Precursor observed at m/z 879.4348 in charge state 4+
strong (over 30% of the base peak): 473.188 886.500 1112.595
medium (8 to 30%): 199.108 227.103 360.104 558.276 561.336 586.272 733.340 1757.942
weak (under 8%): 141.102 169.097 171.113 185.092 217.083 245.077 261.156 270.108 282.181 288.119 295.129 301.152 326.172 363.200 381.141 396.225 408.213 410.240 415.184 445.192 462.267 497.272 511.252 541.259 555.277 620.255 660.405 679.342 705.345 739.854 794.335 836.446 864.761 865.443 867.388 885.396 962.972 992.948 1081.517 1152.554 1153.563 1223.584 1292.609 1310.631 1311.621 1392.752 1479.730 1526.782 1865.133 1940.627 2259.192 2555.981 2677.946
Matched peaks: y3 +TSR at 363.200; y4 +V at 462.267; y5 +V at 561.336; y6 +V at 660.405; y8 +PE at 886.500; y10 +PE at 1112.595; y14 at 1526.782; b3 +EGT at 288.119; b6 +PGL at 555.277; b9 +QDS at 885.396; b11 +PV at 1081.517; b12 +A at 1152.554; b13 +A at 1223.584; b14 +S at 1310.631; b3-H2O at 270.108; b9-H2O at 867.388; b14-H2O at 1292.609; int. PA-CO at 141.102; int. PA at 169.097; int. GL at 171.113; int. SP at 185.092; int. TP at 199.108; int. SE at 217.083; int. EP at 227.103; int. PAL at 282.181; int. PEV at 326.172; int. PGLQ at 396.225; int. PALQ at 410.240; int. PTSE at 415.184; int. PGLQD at 511.252; b12 M+1 at 1153.563
Possible identities:
* EGTPGLQDSPVAASPALQGPDPTSEPEPEVVVTSR: 0.90
Molecular formula: C150H240N40O57
Calculated mass: 3513.7111 Da
Bond coverage: 14 of 34
Species: Mus musculus
Residues whose order the peaks leave open: E1-T3, P4-L6, Q7-S9, P10-V11, P15-D21, P22-E25, P26-E27, P28-E29, T33-R35

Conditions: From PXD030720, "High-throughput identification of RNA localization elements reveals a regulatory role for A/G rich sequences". The material is from Mus musculus. The study identifies RNA sequence elements in mouse 3′ UTRs that direct transcripts to neurites, using a massively parallel reporter assay in neuronal cell lines. Proteins binding the identified localization elements were found by pull-down with desthiobiotinylated RNA probes from lysates of differentiated CAD or N2a cells, followed by LC-MS/MS. Conditions of this sample: material: RNA pull-down eluate from differentiated neuronal cell lysate; extract: desthiobiotinylated RNA affinity purification. Digested with trypsin. Recorded on Q Exactive HF. The software merged each recognised isotope cluster into one peak at charge 1.